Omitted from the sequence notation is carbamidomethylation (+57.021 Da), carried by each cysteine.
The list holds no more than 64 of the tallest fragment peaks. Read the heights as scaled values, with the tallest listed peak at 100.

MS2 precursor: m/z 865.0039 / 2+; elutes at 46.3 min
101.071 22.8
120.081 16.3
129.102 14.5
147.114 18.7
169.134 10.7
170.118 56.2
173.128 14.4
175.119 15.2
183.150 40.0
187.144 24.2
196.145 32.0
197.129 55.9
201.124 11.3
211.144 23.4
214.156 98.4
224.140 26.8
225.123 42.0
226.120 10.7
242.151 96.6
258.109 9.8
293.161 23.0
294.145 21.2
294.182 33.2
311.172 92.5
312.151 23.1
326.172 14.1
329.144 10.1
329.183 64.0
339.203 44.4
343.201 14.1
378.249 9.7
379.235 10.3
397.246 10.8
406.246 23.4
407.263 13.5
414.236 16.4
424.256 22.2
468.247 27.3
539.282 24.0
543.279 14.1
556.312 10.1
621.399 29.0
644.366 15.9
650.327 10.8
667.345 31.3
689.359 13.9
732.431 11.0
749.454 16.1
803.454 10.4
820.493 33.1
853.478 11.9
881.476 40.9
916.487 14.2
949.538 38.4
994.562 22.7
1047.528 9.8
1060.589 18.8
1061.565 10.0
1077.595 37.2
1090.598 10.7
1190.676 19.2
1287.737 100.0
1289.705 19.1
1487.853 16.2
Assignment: QLSLPLQEAQK[hydroxyisobutyryl]IFK (confidence 90%)
PTMs: hydroxyisobutyrylation on K11
Mass error: +6.4 ppm
Intensity explained: 70%
Bonds covered: 12 of 13
Protein match: AP-2 complex subunit alpha-1 (Ap2a1, P17426)
Location: 881-894
Order not shown by the fragments: Q1-L2
Annotation: 101.071 a1+ | 120.081 immonium F | 129.102 y1-H2O+ | 147.114 y1+ | 173.128 int. LS-CO | 183.150 int. LP-CO | 201.124 int. LS | 211.144 int. LP | 214.156 a2+ | 224.140 b2-H2O+ | 225.123 b2-NH3+ | 242.151 b2+ | 258.109 int. QE | 294.182 y2+ | 311.172 b3-H2O+ | 312.151 b3-NH3+ | 329.144 int. QEA | 329.183 b3+ | 339.203 int. PLQ | 343.201 int. QK[hydroxyisobutyryl] | 407.263 y3+ | 414.236 int. AQK[hydroxyisobutyryl] | 424.256 b4-H2O+ | 468.247 int. PLQE | 539.282 int. PLQEA | 543.279 int. EAQK[hydroxyisobutyryl] | 621.399 y4+ | 644.366 y10++ | 667.345 int. PLQEAQ | 732.431 y5-NH3+ | 749.454 y5+ | 820.493 y6+ | 949.538 y7+ | 1077.595 y8+ | 1090.598 b10-H2O+ | 1190.676 y9+ | 1287.737 y10+ | 1487.853 y12+

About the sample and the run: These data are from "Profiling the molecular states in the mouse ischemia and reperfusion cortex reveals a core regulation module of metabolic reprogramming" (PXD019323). The sample was prepared from Mus musculus. The enzyme used for digestion was trypsin. Acquired on Q Exactive Plus with HCD.